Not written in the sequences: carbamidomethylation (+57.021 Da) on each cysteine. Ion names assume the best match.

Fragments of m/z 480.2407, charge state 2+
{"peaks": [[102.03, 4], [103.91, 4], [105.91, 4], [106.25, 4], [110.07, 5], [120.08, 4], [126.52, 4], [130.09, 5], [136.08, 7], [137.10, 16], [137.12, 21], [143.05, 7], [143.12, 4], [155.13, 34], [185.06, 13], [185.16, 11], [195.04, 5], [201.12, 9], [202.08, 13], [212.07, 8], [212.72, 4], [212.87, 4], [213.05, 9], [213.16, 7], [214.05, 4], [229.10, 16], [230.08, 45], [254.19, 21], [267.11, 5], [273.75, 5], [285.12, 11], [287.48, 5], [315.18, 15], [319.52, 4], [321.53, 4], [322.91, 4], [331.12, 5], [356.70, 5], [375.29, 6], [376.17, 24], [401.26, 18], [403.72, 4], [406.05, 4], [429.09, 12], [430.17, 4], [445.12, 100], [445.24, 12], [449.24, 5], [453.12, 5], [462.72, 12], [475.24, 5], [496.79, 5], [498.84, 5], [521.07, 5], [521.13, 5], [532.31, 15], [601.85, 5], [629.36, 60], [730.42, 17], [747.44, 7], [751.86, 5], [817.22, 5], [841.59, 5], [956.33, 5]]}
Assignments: 155.13 y1; 254.19 y2; 401.26 y3; 629.36 y5; 315.18 y5²⁺; 230.08 b2; 331.12 b3; 137.12 y1-H2O; 356.70 y6-H2O²⁺; 212.07 b2-H2O; 213.05 b2-NH3; 202.08 a2; 376.17 internal PMF; 120.08 imm. F
ID: DNTPMFVK[Label:13C(6)15N(2)]
Confidence in the match: 0.99
Monoisotopic mass: 958.4674 Da
Mass error: -0.5 ppm
Intensity explained: 40%
Bond coverage: 5 of 7

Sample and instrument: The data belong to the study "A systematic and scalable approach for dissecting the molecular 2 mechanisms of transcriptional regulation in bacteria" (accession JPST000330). The sample originates from Escherichia coli. Enzymatic digestion was performed using trypsin. Acquired on LTQ Orbitrap Elite with HCD.